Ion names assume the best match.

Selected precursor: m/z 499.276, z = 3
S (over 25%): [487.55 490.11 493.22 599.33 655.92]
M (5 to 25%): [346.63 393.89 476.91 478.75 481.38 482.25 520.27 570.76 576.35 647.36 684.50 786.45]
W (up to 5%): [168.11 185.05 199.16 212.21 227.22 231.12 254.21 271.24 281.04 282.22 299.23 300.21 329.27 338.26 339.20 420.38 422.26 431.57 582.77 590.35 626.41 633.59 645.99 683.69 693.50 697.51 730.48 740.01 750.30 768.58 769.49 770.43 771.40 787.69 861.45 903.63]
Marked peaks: 185.05: y1 +R[+10.0083]; 576.35: y4 +VYE; 786.45: y6 +PI; 393.89: y6 2+; 476.91: y7 2+ +R[+10.0083]; 520.27: y8 2+ +S; 570.76: y9 2+ +T; 599.33: y10 2+ +G; 655.92: y11 2+ +I; 684.50: y12 2+ +G; 299.23: b3 +QGI; 590.35: y10-H2O 2+; 282.22: b3-NH3; 338.26: b4-H2O; 346.63: b7-H2O 2+; 493.22: precursor-H2O 3+
Plausible peptides: {"QGIGTSR[+10.0083]PIVYER[+10.0083]": "99%"}
Share of listed intensity explained: 52%
Bond coverage: 9 of 12
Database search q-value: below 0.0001
From protein: Staphostatin B (sspC, Q99V47)
Species: Staphylococcus aureus
Neutral mass: 1494.806 Da

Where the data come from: Sampled organism(s): Staphylococcus aureus subsp. aureus str. Newman. Sample conditions: strain: Newman; material: cells; medium: chemically defined medium without methionine; treatment: methionine addition after methionine deprivation; dose: 10 mM methionine. The proteins underwent trypsin digestion. Fragments were measured at unit resolution, so match them within 0.5 m/z.